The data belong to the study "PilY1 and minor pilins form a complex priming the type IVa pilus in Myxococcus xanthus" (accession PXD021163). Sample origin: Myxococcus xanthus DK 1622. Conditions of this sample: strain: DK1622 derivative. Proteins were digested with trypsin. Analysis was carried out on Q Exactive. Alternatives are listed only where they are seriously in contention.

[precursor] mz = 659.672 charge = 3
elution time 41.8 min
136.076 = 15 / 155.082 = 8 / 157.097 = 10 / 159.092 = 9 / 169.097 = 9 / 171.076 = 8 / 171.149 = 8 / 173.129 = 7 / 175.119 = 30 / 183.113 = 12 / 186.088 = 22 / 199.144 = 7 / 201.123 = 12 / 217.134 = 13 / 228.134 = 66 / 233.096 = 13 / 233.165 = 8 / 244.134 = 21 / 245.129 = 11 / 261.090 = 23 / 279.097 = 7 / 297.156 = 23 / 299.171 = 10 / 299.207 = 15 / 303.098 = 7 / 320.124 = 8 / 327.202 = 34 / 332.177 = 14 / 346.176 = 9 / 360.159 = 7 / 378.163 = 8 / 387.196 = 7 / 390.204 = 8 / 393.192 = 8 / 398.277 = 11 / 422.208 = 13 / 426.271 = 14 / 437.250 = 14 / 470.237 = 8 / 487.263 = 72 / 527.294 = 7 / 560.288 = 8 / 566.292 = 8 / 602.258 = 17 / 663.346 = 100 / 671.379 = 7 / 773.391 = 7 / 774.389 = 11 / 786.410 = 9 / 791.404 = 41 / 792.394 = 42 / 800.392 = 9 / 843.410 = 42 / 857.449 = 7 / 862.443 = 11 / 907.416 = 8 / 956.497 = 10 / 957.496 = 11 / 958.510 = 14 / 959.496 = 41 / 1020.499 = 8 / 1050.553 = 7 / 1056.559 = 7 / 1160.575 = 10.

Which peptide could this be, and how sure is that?
AGVVVYDISNPAQPEYVR
Certainty: 99%

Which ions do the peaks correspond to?
| m/z | ion |
|---|---|
| 175.119 | y1 |
| 437.250 | y3 |
| 566.292 | y4 |
| 663.346 | y5 |
| 332.177 | y5^2+ |
| 791.404 | y6 |
| 862.443 | y7 |
| 959.496 | y8 |
| 1160.575 | y10 |
| 228.134 | b3 |
| 327.202 | b4 |
| 426.271 | b5 |
| 773.391 | y6-H2O |
| 299.207 | a4 |
| 398.277 | a5 |
| 157.097 | internal GV |
| 169.097 | internal PA |
| 171.149 | internal VV-CO |
| 173.129 | internal IS-CO |
| 183.113 | internal IS-H2O |
| 199.144 | internal VV |
| 201.123 | internal IS |
| 279.097 | internal YD |
| 297.156 | internal PAQ |
| 378.163 | internal VYD |
| 136.076 | immonium Y |
Apparently also in the isolation window: VDDEGNTIKDETDFTVADAIPGSAR (4+, m/z 659.81): y5 487.263, y7 671.379, y8 786.410, y9 857.449